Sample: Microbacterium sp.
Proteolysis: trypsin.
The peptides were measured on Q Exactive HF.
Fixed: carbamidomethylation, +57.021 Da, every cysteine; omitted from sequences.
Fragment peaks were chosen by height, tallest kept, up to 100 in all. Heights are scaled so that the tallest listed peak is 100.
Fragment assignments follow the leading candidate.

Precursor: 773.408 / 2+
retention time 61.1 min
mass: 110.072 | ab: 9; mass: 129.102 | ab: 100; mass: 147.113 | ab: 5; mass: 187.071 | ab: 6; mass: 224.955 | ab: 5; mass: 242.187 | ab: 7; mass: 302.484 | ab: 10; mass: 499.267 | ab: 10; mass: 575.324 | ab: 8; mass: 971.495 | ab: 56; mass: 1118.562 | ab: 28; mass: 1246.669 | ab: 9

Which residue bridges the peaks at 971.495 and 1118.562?
The step is 147.067; phenylalanine (F) has residue mass 147.068 and matches it.

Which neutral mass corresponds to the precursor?
Multiplying (m/z − 1.00728) by 2 gives a neutral mass of 1544.801 Da.

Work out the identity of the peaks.
147.113 y1; 499.267 y4; 971.495 y8; 1118.562 y9; 1246.669 y10; 187.071 b2; 575.324 b5; 129.102 y1-H2O; 242.187 int(IK); 110.072 imm H

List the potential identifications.
DAIKFPDFIHSQK 99%

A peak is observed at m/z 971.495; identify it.
The peak at m/z 971.495 is the ion y8, which here means the last 8 residues (PDFIHSQK), charge 1+.

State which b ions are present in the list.
b2 and b5.

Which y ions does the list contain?
y1, y4, y8, y9 and y10.